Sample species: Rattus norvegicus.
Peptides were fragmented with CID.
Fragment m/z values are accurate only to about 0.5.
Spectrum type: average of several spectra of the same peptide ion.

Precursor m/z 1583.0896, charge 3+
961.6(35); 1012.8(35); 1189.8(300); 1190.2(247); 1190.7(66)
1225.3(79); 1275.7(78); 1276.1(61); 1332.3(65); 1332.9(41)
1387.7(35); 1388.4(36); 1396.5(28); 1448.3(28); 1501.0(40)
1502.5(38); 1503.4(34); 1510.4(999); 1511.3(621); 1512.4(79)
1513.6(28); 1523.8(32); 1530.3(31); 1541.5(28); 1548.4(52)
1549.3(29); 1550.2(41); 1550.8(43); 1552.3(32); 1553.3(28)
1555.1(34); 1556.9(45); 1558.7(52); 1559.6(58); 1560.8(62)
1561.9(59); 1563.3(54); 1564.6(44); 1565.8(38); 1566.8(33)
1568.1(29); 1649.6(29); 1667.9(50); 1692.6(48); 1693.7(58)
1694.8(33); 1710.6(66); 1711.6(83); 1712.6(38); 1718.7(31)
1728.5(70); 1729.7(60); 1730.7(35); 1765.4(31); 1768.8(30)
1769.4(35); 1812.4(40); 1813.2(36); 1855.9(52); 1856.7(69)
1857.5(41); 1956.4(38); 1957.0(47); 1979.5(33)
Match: FFIVNTDSLSSTTTTIPMQITAPASVTTGDHYLC[Carbamidomethyl]DVAWVSEDR, probability 0.90
Modifications: carbamidomethylation on C34
Molecular formula: C208H320N52O71S2
Theoretical neutral mass: 4746.2469 Da
Explained intensity: 36%
Protein match: Dipeptidyl peptidase 4 (Dpp4, P14740)
Location: 266-308
Species: Rattus norvegicus
Stretches of unproven order: F1-L9, T14-I16, P17-M18, I20-A22, P23-D30, H31-D35, V36-R43
Annotated peaks: 961.6 [y8]; 1189.8 [y21(2+)]; 1332.3 [y24(2+)]; 1510.4 [y27(2+)]; 1649.6 [y13]; 1667.9 [y30(2+)]; 1711.6 [b16-NH3]; 1712.6 [b16-NH3 iso1]; 1768.8 [y32(2+)]; 1812.4 [y33(2+)]; 1855.9 [y34(2+)]; 1957.0 [b18]